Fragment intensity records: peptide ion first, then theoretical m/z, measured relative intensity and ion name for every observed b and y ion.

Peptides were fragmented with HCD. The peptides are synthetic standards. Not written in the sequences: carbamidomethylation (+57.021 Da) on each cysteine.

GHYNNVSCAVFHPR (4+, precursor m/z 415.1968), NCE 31
175.119 19 y1+
195.088 51 b2+
205.119 5 y3++
272.172 76 y2+
278.653 10 y4++
293.622 4 b5++
328.187 6 y5++
343.156 2 b6++
358.151 27 b3+
363.706 8 y6++
409.231 43 y3+
443.721 14 y7++
472.194 24 b4+
487.237 22 y8++
556.299 100 y4+
586.237 83 b5+
655.367 66 y5+
685.305 3 b6+
726.405 79 y6+
886.435 2 y7+

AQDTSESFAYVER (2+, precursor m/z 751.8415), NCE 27
175.119 10 y1+
200.103 74 b2+
304.162 19 y2+
315.130 33 b3+
403.230 24 y3+
416.178 20 b4+
503.210 5 b5+
566.293 31 y4+
594.780 1 y10++
632.252 7 b6+
637.330 39 y5+
652.294 1 y11++
716.323 6 y12++
719.284 4 b7+
784.399 33 y6+
866.353 4 b8+
871.431 69 y7+
937.390 3 b9+
1000.473 43 y8+
1087.505 64 y9+
1100.453 2 b10+
1188.553 43 y10+
1199.521 2 b11+
1303.580 100 y11+

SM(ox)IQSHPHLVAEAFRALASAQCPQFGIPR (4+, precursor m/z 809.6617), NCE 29
175.119 7 y1+
235.075 25 b2+
272.172 24 y2+
348.159 5 b3+
385.256 3 y3+
407.732 42 y7++
442.277 20 y4+
467.714 8 b8++
487.747 16 y8++
524.256 11 b9++
551.777 3 y9++
573.790 9 b10++
574.291 5 b15+++
587.295 2 y10++
589.346 19 y5+
609.308 4 b11++
659.344 5 b18+++
673.830 3 b12++
688.355 8 b19+++
697.358 3 y19+++
709.348 3 b13++
712.034 4 b20+++
717.404 13 y6+
754.720 12 b21+++
808.063 5 b22+++
814.457 100 y7+
846.113 5 y23+++
896.452 4 b16++
920.810 4 y25+++
934.420 8 b8+
945.494 6 y17++
952.994 3 b17++
963.496 8 y26+++
974.488 16 y8+
988.512 12 b18++
1001.191 24 y27+++
1010.015 6 y18++
1032.028 6 b19++
1045.534 16 y19++
1067.547 22 b20++
1095.068 12 y20++
1102.546 4 y9+
1131.576 25 b21++
1151.610 5 y21++
1211.591 10 b22++
1268.666 6 y23++

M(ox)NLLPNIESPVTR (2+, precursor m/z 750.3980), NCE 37
175.119 6 y1+
262.086 69 b2+
276.167 2 y2+
375.170 76 b3+
472.288 6 y4+
488.254 2 b4+
506.775 2 y9++
559.320 19 y5+
563.317 1 y10++
688.362 7 y6+
801.446 4 y7+
812.433 1 b7+
915.489 4 y8+
1012.542 100 y9+
1125.626 12 y10+
1238.710 3 y11+
1352.753 1 y12+

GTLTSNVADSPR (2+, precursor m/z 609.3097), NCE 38
159.076 13 b2+
175.119 13 y1+
272.172 20 y2+
322.672 1 y6++
359.204 100 y3+
373.208 8 b4+
423.209 1 y8++
460.240 1 b5+
474.231 23 y4+
545.268 72 y5+
644.336 28 y6+
673.352 1 b7+
758.379 30 y7+
845.411 60 y8+
946.448 50 b10+
946.459 50 y9+
1043.500 1 b11+
1059.543 8 y10+

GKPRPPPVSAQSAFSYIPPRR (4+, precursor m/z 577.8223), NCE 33
175.119 17 y1+
186.124 24 b2+
263.166 5 y4++
268.669 2 b5++
317.195 12 b6++
365.722 17 b7++
415.256 9 b8++
439.278 4 b4+
441.239 3 y11+++
444.756 4 y7++
458.772 4 b9++
518.290 8 y8++
525.326 14 y4+
553.809 12 y9++
591.653 3 y16+++
597.325 41 y10++
661.354 24 y11++
696.873 21 y12++
708.388 100 y19+++
740.389 55 y13++
789.923 9 y14++
829.504 5 b8+
838.449 6 y15++
888.505 4 y7+
935.502 13 y17++
987.573 6 b10+

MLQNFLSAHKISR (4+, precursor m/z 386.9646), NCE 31
175.119 9 y1+
245.132 7 b2+
252.169 1 y4++
262.151 10 y2+
266.824 1 y7+++
304.519 1 y8+++
320.698 68 y5++
353.542 1 y9+++
356.217 14 y6++
373.190 12 b3+
375.235 31 y3+
399.733 100 y7++
428.569 2 b11+++
456.275 35 y8++
487.233 15 b4+
503.330 49 y4+
529.809 3 y9++
586.830 2 y10++
634.302 8 b5+
640.389 13 y5+
642.350 4 b11++
650.860 1 y11++
711.426 4 y6+
798.458 7 y7+
911.542 1 y8+